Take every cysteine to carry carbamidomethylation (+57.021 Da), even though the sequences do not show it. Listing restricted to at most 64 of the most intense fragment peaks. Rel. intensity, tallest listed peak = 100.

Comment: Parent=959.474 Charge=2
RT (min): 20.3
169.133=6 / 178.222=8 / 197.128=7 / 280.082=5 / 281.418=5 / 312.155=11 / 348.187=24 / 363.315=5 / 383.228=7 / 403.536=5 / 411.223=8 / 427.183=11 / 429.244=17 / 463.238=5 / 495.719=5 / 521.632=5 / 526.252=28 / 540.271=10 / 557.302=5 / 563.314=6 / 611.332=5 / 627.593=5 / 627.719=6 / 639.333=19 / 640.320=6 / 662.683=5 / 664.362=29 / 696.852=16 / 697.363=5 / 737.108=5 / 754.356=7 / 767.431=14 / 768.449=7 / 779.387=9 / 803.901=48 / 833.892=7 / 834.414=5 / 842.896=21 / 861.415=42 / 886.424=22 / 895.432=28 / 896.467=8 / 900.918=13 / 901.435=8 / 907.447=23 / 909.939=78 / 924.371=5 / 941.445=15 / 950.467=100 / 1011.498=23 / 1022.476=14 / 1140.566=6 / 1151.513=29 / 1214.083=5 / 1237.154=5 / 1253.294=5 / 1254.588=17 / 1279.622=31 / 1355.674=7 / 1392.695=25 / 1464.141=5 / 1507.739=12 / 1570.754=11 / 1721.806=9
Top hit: VPDVDIKEDQDTSKNSK, probability 0.99
Mods: none
Calculated mass: 1916.9327 Da
Neutral mass: 1916.933 Da
Annotation: 950.467: p-H2O++ | 909.939: y16++ | 803.901: y14++ | 861.415: y15++ | 1279.622: y11 | 664.362: y6 | 1151.513: y10 | 526.252: b5 | 1392.695: y12 | 348.187: y3 | 1011.498: b9 | 907.447: y8 | 886.424: b16++ | 842.896: b15++ | 639.333: b6 | 1254.588: b11 | 696.852: y12++ | 767.431: b7 | 1022.476: y9 | 1507.739: y13 | 427.183: int(PDVD) | 312.155: b3 | 1570.754: b14 | 779.387: y7 | 1721.806: y15 | 901.435: y16-NH3++ | 411.223: b4 | 896.467: b8 | 197.128: b2 | 754.356: y13++ | 383.228: a4 | 833.892: b15-H2O++ | 563.314: y5 | 169.133: a2

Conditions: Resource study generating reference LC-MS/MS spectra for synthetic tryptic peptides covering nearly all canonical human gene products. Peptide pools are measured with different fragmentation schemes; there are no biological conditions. Precursor fragmentation: HCD. The sample consists of synthetic peptides.